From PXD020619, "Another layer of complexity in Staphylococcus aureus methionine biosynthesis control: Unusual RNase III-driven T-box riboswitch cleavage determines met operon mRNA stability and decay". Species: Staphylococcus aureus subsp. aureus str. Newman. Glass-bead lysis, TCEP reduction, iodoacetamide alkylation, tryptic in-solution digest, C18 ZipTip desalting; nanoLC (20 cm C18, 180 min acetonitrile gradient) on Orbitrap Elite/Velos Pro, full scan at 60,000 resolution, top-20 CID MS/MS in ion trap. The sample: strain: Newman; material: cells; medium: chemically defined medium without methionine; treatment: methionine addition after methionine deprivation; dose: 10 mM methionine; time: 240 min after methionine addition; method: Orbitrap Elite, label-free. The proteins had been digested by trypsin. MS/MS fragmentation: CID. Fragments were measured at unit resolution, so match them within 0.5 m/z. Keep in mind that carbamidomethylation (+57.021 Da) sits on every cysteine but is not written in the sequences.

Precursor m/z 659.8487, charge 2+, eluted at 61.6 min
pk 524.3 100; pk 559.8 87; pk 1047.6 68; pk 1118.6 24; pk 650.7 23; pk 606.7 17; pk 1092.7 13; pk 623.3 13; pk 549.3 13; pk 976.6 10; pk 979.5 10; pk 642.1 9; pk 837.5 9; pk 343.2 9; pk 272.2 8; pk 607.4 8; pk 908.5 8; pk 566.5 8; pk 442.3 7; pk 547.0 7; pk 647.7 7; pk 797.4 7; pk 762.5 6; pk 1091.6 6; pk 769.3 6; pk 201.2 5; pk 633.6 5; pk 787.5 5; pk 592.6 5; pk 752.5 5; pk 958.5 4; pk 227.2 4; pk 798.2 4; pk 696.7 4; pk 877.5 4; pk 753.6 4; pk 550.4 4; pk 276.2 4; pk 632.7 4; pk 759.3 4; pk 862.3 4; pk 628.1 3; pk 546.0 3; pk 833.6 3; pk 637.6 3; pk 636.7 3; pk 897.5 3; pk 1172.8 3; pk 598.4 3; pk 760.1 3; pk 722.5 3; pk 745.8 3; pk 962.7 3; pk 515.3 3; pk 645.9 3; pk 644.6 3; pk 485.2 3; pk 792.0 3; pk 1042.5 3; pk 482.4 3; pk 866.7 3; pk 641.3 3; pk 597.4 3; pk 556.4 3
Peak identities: 524.3 (y9^2); 559.8 (y10^2); 1047.6 (y9); 1118.6 (y10); 650.7 (precursor-18^2); 976.6 (b9); 343.2 (y3); 272.2 (b3); 607.4 (y11-18^2); 442.3 (y4); 762.5 (b7); 201.2 (b2); 787.5 (y7); 958.5 (b9-18); 877.5 (b8); 1172.8 (b11); 641.3 (y6-17)
Call: SIAPYETDVPVK
ID confidence: 99%
Mods: none
Precursor error: +0.9 ppm
Explained intensity: 61%
Cleavages seen: 7 of 11
From protein: ABC transporter, substrate-binding protein (NWMN_0173, A0A0H3KDN6)
Location: 39-50
Organism: Staphylococcus aureus